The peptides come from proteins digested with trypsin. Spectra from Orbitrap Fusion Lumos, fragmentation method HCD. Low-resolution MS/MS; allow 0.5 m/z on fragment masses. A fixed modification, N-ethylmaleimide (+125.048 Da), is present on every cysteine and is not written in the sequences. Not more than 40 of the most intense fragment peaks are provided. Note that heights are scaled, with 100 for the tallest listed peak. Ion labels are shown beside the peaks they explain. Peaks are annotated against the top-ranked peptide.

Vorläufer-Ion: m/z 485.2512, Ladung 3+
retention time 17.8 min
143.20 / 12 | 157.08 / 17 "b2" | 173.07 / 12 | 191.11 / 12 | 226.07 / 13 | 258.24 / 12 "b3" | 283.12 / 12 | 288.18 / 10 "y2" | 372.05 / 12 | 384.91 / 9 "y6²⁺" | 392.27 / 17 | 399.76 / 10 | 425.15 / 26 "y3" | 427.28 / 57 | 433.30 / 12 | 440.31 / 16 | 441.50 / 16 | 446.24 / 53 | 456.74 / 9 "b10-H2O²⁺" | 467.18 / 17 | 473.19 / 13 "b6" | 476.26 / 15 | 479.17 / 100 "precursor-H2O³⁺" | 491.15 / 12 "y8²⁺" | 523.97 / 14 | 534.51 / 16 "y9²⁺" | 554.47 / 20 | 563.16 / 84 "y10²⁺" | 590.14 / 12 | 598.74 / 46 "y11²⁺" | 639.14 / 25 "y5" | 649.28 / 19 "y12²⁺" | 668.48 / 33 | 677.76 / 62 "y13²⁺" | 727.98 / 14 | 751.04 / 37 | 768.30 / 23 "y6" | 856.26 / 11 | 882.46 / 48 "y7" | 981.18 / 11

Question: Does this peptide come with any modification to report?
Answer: No, none.

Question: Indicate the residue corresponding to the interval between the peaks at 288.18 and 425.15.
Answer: That is a gap of 136.97, so it matches histidine (H) (residue mass 137.06).

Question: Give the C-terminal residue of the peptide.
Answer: R, arginine.

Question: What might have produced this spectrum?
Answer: VGTAGSVNEDVHIR
Assignment confidence: 99%
Runners-up: none

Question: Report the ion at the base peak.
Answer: Ion precursor-H2O³⁺ is the peak at m/z 479.17: the whole peptide after loss of water.

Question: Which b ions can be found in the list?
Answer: b2, b3 and b6.

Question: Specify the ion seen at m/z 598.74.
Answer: mz=598.74; ion=y11²⁺; description=the last 11 residues (AGSVNEDVHIR), charge 2+

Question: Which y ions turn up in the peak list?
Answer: y2, y3, y5, y6, y7, y8, y9, y10, y11, y12 and y13.